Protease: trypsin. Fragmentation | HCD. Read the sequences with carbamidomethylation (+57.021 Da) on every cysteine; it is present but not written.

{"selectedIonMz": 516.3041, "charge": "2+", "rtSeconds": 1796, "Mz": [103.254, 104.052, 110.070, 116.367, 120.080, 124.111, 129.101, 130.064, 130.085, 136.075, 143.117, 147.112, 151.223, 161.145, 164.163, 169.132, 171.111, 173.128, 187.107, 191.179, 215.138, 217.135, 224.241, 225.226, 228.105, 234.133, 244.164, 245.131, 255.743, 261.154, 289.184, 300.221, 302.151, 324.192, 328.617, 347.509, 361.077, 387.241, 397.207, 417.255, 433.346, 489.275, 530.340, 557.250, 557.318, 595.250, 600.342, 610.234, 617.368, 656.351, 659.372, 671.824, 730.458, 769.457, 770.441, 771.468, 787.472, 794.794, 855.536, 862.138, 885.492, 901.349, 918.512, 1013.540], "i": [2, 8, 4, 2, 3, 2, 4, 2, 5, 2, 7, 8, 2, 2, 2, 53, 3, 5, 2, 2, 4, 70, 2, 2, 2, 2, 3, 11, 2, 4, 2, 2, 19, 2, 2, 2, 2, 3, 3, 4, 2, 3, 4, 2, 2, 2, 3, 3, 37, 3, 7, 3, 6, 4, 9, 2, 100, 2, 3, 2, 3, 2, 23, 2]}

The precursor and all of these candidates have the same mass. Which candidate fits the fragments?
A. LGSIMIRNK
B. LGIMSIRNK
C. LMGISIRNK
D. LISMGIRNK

C, sequence LMGISIRNK. Matched b and y fragment ions: 8 for A, 9 for B, 11 for C and 7 for D.

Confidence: firm
Fragment annotation:
mz,ion
104.05,Imm-M
129.10,y1-H2O
130.09,y1-NH3
143.12,GI-CO internal
147.11,y1
171.11,GI internal
217.14,a2
245.13,b2
261.15,y2
302.15,b3
417.26,y3
530.34,y4
600.34,y5-NH3
617.37,y5
730.46,y6
769.46,y7-H2O
770.44,y7-NH3
787.47,y7
885.49,b8
918.51,y8